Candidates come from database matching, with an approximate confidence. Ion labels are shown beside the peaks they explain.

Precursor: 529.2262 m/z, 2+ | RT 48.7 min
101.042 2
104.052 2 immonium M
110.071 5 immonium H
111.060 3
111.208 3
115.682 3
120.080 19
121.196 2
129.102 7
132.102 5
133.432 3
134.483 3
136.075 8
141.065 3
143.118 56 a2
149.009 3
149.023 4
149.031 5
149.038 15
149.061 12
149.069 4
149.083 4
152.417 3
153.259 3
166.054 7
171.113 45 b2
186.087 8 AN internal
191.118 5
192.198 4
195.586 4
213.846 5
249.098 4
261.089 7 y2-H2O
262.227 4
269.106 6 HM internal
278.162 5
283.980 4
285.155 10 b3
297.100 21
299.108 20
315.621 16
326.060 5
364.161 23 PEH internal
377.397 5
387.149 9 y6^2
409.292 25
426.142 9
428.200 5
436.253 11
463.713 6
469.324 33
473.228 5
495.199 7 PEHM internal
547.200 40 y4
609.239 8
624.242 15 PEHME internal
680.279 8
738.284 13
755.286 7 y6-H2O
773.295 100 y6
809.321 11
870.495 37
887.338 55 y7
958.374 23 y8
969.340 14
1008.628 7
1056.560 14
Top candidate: VANPEHMEM
Reliability: 95%
Other candidates: none close
Chemical formula: C43H68N12O15S2
Error: +0.9 ppm
Intensity explained: 49%
Bonds covered: 4 of 8
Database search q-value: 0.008
Neutral mass: 1056.438 Da
Residues whose order the peaks leave open: P4-E5, H6-M9

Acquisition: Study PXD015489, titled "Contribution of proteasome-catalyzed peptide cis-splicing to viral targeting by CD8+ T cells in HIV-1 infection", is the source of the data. Organism(s): Homo sapiens. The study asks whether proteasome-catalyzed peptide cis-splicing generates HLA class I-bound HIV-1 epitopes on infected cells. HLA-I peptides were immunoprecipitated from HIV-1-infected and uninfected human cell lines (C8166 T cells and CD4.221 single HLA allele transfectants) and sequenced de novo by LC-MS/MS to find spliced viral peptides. Recorded for this sample: strain: CD4.221 HLA-C*03:03 transfectant; material: B cell line cells; treatment: HIV-1 NL4-3 infection; extract: HLA class I-bound peptides (W6/32 immunoprecipitation). Protease: none. Spectra were acquired on Orbitrap Fusion Lumos.